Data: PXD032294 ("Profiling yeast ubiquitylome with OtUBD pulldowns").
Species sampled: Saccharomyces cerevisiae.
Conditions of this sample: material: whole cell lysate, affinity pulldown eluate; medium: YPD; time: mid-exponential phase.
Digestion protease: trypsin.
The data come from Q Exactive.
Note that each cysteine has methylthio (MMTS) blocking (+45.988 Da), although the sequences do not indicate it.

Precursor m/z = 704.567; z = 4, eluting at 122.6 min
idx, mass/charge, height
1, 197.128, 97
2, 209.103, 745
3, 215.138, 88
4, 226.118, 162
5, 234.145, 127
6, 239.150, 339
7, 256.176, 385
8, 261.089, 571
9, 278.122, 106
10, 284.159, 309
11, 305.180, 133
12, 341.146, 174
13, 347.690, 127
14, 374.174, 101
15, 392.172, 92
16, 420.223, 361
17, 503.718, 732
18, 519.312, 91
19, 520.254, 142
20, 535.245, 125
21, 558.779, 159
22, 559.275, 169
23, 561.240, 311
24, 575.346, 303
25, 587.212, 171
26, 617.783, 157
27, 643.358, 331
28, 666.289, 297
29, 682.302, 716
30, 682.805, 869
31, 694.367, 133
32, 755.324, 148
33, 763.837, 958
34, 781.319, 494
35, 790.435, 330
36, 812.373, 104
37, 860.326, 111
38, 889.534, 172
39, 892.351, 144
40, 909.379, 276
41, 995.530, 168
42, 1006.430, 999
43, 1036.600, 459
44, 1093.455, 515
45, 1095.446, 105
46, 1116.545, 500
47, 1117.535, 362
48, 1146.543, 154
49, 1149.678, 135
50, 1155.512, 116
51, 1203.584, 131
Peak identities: 234.145 y(2), 420.223 y(3), 535.245 y(4), 666.289 y(5), 781.319 y(6), 909.379 y(7), 1006.430 y(8), 503.718 y(8)²⁺, 1093.455 y(9), 209.103 b(2), 561.240 b(10)²⁺, 617.783 b(11)²⁺, 682.302 b(12)²⁺, 763.837 b(13)²⁺, 892.351 y(7)-NH3, 278.122 b(3)-H2O, 392.172 b(4)-H2O, 755.324 b(13)-NH3²⁺, 197.128 int PV, 226.118 int PQ, 284.159 int PVS, 341.146 int PQD, 587.212 int PQDMD, 682.805 b(12)²⁺ 13C
Candidates:
1) AHSNPFSDHQLEYPVSPQDMDWSK | 99%
Modifications: none
Protein: tRNA (guanine-N(7)-)-methyltransferase (TRM8, Q12009)
Location: 57-80
Organism: Saccharomyces cerevisiae
Measured neutral mass: 2814.239 Da
Order taken from the database: A1-H2, S3-Q10, P14-V15, S23-K24